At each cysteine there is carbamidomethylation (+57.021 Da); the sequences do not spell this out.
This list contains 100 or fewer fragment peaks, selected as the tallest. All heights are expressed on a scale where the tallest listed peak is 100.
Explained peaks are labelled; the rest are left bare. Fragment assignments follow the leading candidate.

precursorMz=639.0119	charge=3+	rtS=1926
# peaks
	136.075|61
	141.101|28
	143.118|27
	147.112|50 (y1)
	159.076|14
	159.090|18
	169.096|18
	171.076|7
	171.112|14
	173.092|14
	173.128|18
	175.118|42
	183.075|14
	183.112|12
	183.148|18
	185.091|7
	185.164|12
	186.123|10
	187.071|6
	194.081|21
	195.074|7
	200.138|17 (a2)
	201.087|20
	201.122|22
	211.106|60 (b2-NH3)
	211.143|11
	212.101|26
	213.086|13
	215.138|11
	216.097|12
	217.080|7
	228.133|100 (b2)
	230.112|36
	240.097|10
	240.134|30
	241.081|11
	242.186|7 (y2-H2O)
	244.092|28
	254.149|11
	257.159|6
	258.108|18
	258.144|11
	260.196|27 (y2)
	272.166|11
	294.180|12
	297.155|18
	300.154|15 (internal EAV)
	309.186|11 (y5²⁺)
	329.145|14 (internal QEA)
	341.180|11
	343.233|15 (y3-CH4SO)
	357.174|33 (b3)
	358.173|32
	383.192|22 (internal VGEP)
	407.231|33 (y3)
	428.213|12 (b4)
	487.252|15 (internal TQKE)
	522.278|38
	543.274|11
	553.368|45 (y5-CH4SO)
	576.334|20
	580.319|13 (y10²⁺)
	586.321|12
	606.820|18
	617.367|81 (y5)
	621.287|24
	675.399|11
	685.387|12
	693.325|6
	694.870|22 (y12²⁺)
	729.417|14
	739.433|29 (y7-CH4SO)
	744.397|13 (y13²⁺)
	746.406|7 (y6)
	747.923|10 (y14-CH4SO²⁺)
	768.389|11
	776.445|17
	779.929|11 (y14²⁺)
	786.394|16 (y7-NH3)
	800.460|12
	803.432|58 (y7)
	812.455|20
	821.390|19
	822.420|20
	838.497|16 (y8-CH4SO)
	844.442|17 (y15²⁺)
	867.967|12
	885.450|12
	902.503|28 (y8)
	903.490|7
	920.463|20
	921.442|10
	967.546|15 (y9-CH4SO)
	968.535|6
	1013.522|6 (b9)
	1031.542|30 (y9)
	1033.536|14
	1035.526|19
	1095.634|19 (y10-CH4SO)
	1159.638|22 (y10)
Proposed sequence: VQEAVTQKEVGEPIM[Oxidation]IK (firm)
Modified residues: oxidation on M15; Theoretical neutral mass: 1914.0132 Da; Precursor error: +0.3 ppm; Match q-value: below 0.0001; Protein match: Myo-inositol 2-dehydrogenase putative (PHATR_3639, B5Y3B2); Protein positions: 142-158; Protein's organism: Phaeodactylum tricornutum; Observed mass: 1914.014 Da; Residues whose order the peaks leave open: V1-Q2, T6-Q7, P13-I14

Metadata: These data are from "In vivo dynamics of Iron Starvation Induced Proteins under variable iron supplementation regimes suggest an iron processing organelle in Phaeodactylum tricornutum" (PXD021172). The biological source of the sample is Phaeodactylum tricornutum. Recorded for this sample: material: cells. Cleaved with trypsin. Instrument for these spectra: Q Exactive Plus.